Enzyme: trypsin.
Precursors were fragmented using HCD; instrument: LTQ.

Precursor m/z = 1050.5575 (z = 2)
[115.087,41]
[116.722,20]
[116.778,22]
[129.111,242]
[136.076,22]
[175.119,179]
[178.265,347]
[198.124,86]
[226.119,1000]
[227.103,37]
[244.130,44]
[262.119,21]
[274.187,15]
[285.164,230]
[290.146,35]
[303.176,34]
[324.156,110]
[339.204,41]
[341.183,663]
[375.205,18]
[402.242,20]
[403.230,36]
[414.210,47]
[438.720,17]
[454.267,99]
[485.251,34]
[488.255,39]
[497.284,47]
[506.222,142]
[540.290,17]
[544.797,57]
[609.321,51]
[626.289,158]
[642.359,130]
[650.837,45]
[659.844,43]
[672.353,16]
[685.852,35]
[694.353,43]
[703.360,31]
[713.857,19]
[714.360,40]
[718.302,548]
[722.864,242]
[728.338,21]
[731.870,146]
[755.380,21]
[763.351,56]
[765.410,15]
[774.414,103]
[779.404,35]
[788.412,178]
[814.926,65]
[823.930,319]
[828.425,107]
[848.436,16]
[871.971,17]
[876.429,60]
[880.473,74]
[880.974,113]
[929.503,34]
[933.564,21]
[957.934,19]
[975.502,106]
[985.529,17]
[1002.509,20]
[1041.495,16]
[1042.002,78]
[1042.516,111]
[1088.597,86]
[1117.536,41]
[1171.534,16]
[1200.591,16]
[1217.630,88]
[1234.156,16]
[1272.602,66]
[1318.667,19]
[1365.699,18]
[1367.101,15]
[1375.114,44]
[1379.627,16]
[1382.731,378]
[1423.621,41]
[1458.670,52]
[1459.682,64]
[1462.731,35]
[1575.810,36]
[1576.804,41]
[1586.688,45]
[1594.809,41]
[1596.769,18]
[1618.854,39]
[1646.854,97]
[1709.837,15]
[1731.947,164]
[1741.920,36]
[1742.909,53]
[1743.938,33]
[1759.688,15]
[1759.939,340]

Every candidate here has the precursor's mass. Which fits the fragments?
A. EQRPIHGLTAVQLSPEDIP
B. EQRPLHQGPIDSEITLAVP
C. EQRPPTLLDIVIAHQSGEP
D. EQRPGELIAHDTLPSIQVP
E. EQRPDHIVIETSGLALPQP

E (EQRPDHIVIETSGLALPQP).

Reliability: confident
Marked peaks: y2-H2O 226.119; y3 341.183; b16 1759.939; b15²⁺ 823.930; b13-H2O²⁺ 722.864; b14²⁺ 788.412; a16 1731.947; b5 626.289; b13²⁺ 731.870; b16²⁺ isotope 880.974; y3-NH3 324.156; b8 975.502; y4 454.267; b15 1646.854; b10 1217.630; b9 1088.597; b16²⁺ 880.473; b15-H2O²⁺ 814.926; b7 876.429; b9²⁺ 544.797; b6 763.351; b16-NH3 1742.909; b10²⁺ 609.321; b3 414.210; b11-H2O²⁺ 650.837; y2 244.130; b11²⁺ 659.844; b12-H2O²⁺ 694.353; LPQ internal 339.204; b14 isotope 1576.804; a15 1618.854; y2-NH3 227.103; b14 1575.810; b16-H2O 1741.920; b14-H2O²⁺ 779.404; b13 1462.731; b12²⁺ 703.360; b11 1318.667; a7 848.436; y8-NH3 765.410